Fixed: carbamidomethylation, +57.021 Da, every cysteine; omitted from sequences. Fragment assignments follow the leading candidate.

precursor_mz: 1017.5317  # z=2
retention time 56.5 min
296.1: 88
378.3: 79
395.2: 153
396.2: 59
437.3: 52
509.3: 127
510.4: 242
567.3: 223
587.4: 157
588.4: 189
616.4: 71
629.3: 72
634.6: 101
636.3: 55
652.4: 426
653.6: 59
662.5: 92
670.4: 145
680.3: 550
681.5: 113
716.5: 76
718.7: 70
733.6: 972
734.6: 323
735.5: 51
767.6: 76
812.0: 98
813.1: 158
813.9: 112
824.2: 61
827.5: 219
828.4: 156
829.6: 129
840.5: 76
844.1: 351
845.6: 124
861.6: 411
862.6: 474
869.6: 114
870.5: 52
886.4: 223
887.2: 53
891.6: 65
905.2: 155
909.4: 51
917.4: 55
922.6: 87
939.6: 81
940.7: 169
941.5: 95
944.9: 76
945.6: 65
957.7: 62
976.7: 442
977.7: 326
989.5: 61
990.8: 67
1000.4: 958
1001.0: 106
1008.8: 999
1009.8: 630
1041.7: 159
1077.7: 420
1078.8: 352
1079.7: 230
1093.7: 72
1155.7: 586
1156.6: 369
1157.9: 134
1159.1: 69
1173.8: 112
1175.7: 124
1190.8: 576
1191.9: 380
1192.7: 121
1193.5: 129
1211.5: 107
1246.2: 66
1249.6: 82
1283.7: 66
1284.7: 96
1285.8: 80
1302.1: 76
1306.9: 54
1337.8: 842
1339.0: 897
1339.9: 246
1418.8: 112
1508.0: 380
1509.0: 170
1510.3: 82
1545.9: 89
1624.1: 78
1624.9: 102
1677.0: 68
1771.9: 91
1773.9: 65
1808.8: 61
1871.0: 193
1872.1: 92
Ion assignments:
| m/z | ion |
|---|---|
| 1008.8 | p-H2O++ |
| 733.6 | y6 |
| 1337.8 | y11 |
| 1155.7 | b11-H2O |
| 1190.8 | y10 |
| 976.7 | y8 |
| 1077.7 | y9 |
| 861.6 | y7 |
| 1191.9 | y10 iso1 |
| 1508.0 | y13 |
| 1156.6 | b11-H2O iso1 |
| 1078.8 | y9 iso1 |
| 977.7 | y8 iso1 |
| 734.6 | y6 iso1 |
| 510.4 | b5-NH3 |
| 567.3 | b6-NH3 |
| 827.5 | b8-NH3 |
| 1871.0 | b17-NH3 |
| 1509.0 | y13 iso1 |
| 940.7 | b9-NH3 |
| 1041.7 | b10-NH3 |
| 905.2 | y16++ |
| 395.2 | b4-NH3 |
| 509.3 | b5-H2O |
| 1173.8 | b11 |
| 812.0 | y14++ |
| 1284.7 | b12-NH3 |
| 941.5 | b9-NH3 iso1 |
| 1872.1 | b17-NH3 iso1 |
| 1771.9 | b16-NH3 |
| 296.1 | b3-NH3 |
| 939.6 | b9-H2O |
| 1285.8 | b12-NH3 iso1 |
| 716.5 | y6-NH3 |
| 1283.7 | b12-H2O |
| 957.7 | b9 |
| 636.3 | y5 |
Peptide: QPSVDGIFLTDQPYNLVK
Conf.: 0.99
Could also be: none found
Calculated monoisotopic mass: 2033.0470 Da; Mass error: +0.9 ppm; Intensity explained: 51%; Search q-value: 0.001; Source protein: Carboxylic ester hydrolase (ACA1_183640, L8H9L6); Residues: 293-310; Organism: Acanthamoeba castellanii; Cleavage: one end was not made by the enzyme; Residues the ladder does not order: Q1-P2, S3-V4, G6-I7, Y14-K18

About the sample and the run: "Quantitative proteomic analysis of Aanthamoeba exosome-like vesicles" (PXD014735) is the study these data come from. Sample origin: Acanthamoeba castellanii. Sample conditions: strain: ATCC 30010; material: extracellular vesicles from culture supernatant; medium: PYG medium (proteose peptone yeast extract glucose); extract: exosome-like vesicle protein, trypsin digest, desalted. enzyme=trypsin. Data were collected with CID fragmentation on LTQ Orbitrap. The fragment scans are low resolution (about ±0.5 m/z).